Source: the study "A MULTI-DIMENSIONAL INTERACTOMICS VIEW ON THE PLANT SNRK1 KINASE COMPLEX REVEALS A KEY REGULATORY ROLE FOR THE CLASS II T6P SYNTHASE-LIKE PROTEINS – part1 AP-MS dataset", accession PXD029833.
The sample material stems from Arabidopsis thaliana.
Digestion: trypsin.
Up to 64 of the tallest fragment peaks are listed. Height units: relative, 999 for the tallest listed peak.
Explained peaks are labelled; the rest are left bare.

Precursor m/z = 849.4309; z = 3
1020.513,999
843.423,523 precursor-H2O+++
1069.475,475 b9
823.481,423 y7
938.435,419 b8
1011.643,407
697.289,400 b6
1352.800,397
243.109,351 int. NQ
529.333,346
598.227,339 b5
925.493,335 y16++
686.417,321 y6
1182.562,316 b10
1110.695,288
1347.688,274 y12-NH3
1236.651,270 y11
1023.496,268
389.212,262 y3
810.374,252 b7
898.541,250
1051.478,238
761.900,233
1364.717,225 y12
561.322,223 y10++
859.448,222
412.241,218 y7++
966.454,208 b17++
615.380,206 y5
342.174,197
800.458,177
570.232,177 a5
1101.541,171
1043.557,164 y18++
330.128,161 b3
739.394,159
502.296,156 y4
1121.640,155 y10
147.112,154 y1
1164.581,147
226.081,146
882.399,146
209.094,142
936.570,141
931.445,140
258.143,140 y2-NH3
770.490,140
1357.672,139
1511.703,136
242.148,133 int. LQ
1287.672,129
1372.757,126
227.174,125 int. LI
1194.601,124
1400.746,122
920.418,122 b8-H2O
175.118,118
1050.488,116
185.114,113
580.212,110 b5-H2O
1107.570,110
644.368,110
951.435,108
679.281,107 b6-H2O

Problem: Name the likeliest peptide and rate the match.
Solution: EAEMHVLQMIQDGQIHALINQK (99%)

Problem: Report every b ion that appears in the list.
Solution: b3, b5, b6, b7, b8, b9, b10 and b17.

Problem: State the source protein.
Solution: COP9 signalosome complex subunit 3 (CSN3, Q8W575), residues 333 to 354 (other genes whose proteins hold it: 1).